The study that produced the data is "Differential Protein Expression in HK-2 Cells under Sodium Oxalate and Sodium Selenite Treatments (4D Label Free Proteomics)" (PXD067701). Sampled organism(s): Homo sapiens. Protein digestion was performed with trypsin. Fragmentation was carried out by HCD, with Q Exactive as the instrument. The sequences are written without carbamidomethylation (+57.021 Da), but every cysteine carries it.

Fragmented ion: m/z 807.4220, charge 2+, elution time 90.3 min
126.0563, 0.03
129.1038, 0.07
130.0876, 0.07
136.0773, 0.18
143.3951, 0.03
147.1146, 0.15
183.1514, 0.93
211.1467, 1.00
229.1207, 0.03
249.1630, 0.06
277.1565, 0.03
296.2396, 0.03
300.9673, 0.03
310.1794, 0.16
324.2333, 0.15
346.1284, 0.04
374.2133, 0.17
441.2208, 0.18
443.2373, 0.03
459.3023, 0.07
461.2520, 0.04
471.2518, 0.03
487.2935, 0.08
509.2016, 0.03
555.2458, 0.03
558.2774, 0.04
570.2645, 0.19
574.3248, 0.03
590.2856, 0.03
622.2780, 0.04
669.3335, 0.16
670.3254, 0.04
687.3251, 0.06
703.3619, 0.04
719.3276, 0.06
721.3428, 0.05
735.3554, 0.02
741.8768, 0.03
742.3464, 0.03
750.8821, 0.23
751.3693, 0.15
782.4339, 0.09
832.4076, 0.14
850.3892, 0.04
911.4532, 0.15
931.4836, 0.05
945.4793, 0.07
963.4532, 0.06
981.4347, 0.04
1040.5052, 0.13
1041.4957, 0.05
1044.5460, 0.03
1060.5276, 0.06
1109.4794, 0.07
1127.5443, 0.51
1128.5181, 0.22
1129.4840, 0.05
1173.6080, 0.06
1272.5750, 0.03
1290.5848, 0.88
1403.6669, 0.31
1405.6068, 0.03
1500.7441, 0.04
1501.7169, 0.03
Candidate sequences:
- LPIYSEEIVEMYK [0.99]
Matched intensity: 82%
Source protein: Myosin-9 (MYH9, P35579)
Termini: one end was not made by the enzyme
Annotated peaks:
147.1146: y1
310.1794: y2
441.2208: y3
570.2645: y4
669.3335: y5
911.4532: y7
1040.5052: y8
1127.5443: y9
1290.5848: y10
1403.6669: y11
1500.7441: y12
750.8821: y12++
211.1467: b2
324.2333: b3
487.2935: b4
574.3248: b5
703.3619: b6
832.4076: b7
945.4793: b8
1044.5460: b9
1173.6080: b10
129.1038: y1-H2O
130.0876: y1-NH3
1272.5750: y10-H2O
741.8768: y12-H2O++
742.3464: y12-NH3++
183.1514: a2
296.2396: a3
459.3023: a4
229.1207: internal-VE
249.1630: internal-IY-CO
277.1565: internal-IY
346.1284: internal-SEE
374.2133: internal-PIY
471.2518: internal-EEIV
590.2856: internal-PIYSE
719.3276: internal-PIYSEE
136.0773: imm(Y)